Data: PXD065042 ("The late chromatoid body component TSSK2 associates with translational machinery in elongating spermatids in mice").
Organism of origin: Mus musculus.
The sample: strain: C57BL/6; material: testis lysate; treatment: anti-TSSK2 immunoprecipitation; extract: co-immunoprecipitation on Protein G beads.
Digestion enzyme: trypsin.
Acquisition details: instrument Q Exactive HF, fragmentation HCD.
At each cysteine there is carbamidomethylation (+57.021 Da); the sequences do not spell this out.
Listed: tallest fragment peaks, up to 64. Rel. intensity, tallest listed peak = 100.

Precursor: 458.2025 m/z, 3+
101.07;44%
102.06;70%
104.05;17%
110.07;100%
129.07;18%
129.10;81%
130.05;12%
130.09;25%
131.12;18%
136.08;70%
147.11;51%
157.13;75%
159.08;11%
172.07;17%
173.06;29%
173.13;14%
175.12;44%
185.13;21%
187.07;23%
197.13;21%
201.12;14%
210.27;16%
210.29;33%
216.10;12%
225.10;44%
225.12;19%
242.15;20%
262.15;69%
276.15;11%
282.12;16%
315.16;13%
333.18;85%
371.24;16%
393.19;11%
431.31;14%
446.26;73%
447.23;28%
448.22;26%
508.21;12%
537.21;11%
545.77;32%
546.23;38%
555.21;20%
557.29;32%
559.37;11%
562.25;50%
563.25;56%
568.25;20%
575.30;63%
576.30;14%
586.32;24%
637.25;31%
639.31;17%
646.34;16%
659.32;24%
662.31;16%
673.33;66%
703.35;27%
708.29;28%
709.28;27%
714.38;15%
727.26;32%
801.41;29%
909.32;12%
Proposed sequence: SHGSEGDGAEIGEK - confident, 99%
Mods: none
Precursor mass error: -3.3 ppm
Intensity explained: 38%
Cleavages seen: 10 of 13
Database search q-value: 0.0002
Source protein: Cytoplasmic dynein 2 light intermediate chain 1 (Dync2li1, Q8K0T2)
Position in protein: 19-32
Observed mass: 1371.586 Da
Residues the ladder does not order: S1-H2, S4-G6
Labelled peaks:
- 110.07: H immonium
- 333.18: y3
- 129.10: y1-H2O
- 446.26: y4
- 102.06: E immonium
- 575.30: y5
- 147.11: y1
- 225.10: b2
- 727.26: b8
- 557.29: y5-H2O
- 703.35: y7
- 130.09: y1-NH3
- 555.21: b6
- 282.12: b3
- 646.34: y6
- 315.16: y3-H2O
- 276.15: y2
- 537.21: b6-H2O